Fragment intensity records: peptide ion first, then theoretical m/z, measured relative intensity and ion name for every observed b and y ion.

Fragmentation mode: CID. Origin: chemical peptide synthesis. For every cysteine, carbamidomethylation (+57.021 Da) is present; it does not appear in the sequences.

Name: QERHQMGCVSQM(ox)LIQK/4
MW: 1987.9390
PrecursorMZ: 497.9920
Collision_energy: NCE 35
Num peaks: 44
147.113 8 y1
194.631 1 y3 2+
227.114 2 b5 3+
251.173 4 y4 2+
258.108 14 b2
275.171 14 y2
276.138 6 b4 2+
324.691 13 y5 2+
340.167 3 b5 2+
343.145 2 b8 3+
376.168 11 b9 3+
388.255 41 y3
405.178 100 b10 3+
405.687 30 b6 2+
414.210 4 b3
432.236 16 y7 2+
434.198 5 b7 2+
447.864 14 b11 3+
501.340 2 y4
514.213 36 b8 2+
525.919 1 y13 3+
534.571 44 b13 3+
551.268 5 b4
561.786 2 y9 2+
563.748 95 b9 2+
572.266 86 b14 3+
577.953 9 y14 3+
590.297 5 y10 2+
607.264 33 b10 2+
614.952 63 b15 3+
620.967 6 y15 3+
648.375 56 y5
671.293 34 b11 2+
679.327 3 b5
744.811 33 b12 2+
776.433 41 y6
788.376 1 y13 2+
801.353 36 b13 2+
810.368 2 b6
857.895 2 b14 2+
863.466 6 y7
866.426 3 y14 2+
867.389 2 b7
1027.420 1 b8

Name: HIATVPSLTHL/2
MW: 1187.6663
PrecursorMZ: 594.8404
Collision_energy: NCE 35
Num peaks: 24
251.150 41 b2
261.655 1 b5 2+
269.161 10 y2
310.182 1 b6 2+
322.187 4 b3
334.192 1 y6 2+
370.208 6 y3
410.240 1 b8 2+
423.235 4 b4
469.769 1 y9 2+
483.293 1 y4
522.303 18 b5
526.311 1 y10 2+
529.293 42 b10 2+
570.325 2 y5
667.377 43 y6
706.388 1 b7
766.446 7 y7
819.472 3 b8
867.493 17 y8
920.520 18 b9
938.531 100 y9
1051.615 9 y10
1057.579 1 b10

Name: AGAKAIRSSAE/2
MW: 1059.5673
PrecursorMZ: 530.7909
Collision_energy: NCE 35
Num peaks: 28
148.060 1 y1
200.103 8 b3
200.121 8 b5 2+
219.098 10 y2
275.135 1 y5 2+
306.130 1 y3
328.198 8 b4
334.714 4 b7 2+
367.196 1 y7 2+
378.230 3 b8 2+
393.162 5 y4
399.235 17 b5
421.746 25 b9 2+
431.243 26 y8 2+
457.264 29 b10 2+
466.762 22 y9 2+
495.272 44 y10 2+
512.319 20 b6
549.263 22 y5
662.347 57 y6
668.420 8 b7
733.384 100 y7
755.452 2 b8
842.484 29 b9
861.479 12 y8
913.521 11 b10
932.516 3 y9
989.537 1 y10

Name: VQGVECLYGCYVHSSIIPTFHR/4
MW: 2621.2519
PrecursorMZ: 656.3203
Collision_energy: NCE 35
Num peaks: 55
187.436 1 y4 3+
228.134 6 b2
230.127 1 y3 2+
257.482 1 y6 3+
280.651 1 y4 2+
285.156 3 b3
295.176 1 y7 3+
312.178 1 y2
324.187 1 y8 3+
329.177 25 y5 2+
353.198 1 y9 3+
384.224 2 b4
385.719 4 y6 2+
442.261 1 y7 2+
459.246 6 y3
513.267 3 b5
529.293 1 y9 2+
539.605 2 y13 3+
558.612 7 y14 3+
560.294 7 y4
612.966 16 y15 3+
647.357 17 y11 2+
673.297 3 b6
704.005 3 y17 3+
728.888 4 y12 2+
747.019 12 y18 3+
770.431 4 y6
780.042 6 y19 3+
783.347 1 b13 2+
786.381 8 b7
799.049 100 y20 3+
816.721 1 b21 3+
837.414 22 y14 2+
841.735 5 y21 3+
870.379 15 b15 2+
883.515 3 y7
918.946 27 y15 2+
926.921 41 b16 2+
949.445 2 b8
970.547 1 y8
975.488 6 y16 2+
983.464 17 b17 2+
1006.466 1 b9
1031.990 1 b18 2+
1055.504 2 y17 2+
1057.579 1 y9
1082.514 1 b19 2+
1120.025 1 y18 2+
1166.497 1 b10
1169.559 1 y19 2+
1293.706 1 y11
1329.560 1 b11
1428.629 1 b12
1565.688 1 b13
1739.752 1 b15

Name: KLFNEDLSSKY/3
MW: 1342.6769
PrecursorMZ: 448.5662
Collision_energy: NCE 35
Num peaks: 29
182.081 9 y1
195.131 1 b3 2+
199.108 1 y3 2+
242.624 17 y4 2+
252.152 1 b4 2+
310.176 2 y2
316.674 5 b5 2+
374.187 27 b6 2+
389.255 8 b3
397.208 38 y3
421.201 6 y7 2+
430.729 74 b7 2+
474.245 19 b8 2+
478.222 3 y8 2+
484.240 100 y4
503.298 5 b4
517.761 1 b9 2+
551.756 2 y9 2+
581.809 42 b10 2+
597.324 17 y5
608.298 1 y10 2+
632.340 8 b5
712.351 4 y6
747.367 41 b6
841.394 1 y7
860.451 6 b7
947.483 1 b8
955.437 1 y8
1034.515 2 b9

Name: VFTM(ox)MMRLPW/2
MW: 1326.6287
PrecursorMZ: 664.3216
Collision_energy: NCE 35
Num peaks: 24
205.097 3 y1
247.144 1 b2
302.150 55 y2
348.192 1 b3
415.234 12 y3
417.212 1 y6 2+
457.208 2 b7 2+
490.729 1 y7 2+
495.227 1 b4
513.750 4 b8 2+
541.253 21 y8 2+
562.277 15 b9 2+
571.335 13 y4
614.787 3 y9 2+
626.268 4 b5
702.376 7 y5
757.308 6 b6
833.416 7 y6
913.409 18 b7
980.451 3 y7
1026.493 100 b8
1081.499 6 y8
1123.546 4 b9
1228.568 1 y9

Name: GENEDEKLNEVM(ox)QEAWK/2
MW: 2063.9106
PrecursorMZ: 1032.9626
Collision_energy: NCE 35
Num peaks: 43
301.114 1 b3
333.192 14 y2
404.229 24 y3
430.157 7 b4
458.206 2 b8 2+
515.228 5 b9 2+
518.742 2 y8 2+
533.272 15 y4
545.184 21 b5
575.763 2 y9 2+
629.283 4 b11 2+
632.306 3 y10 2+
661.330 22 y5
674.226 23 b6
696.353 7 y11 2+
702.801 2 b12 2+
760.874 43 y12 2+
802.321 21 b7
808.366 54 y6
818.388 26 y13 2+
831.352 7 b14 2+
866.870 12 b15 2+
882.909 7 y14 2+
907.434 61 y7
915.405 96 b8
939.931 83 y15 2+
959.910 27 b16 2+
1004.452 8 y16 2+
1036.477 4 y8
1150.520 100 y9
1158.491 51 b10
1257.559 47 b11
1263.604 82 y10
1391.699 42 y11
1404.595 14 b12
1520.741 37 y12
1532.653 9 b13
1635.768 8 y13
1661.696 21 b14
1732.733 21 b15
1764.811 1 y14
1878.854 1 y15
1918.812 5 b16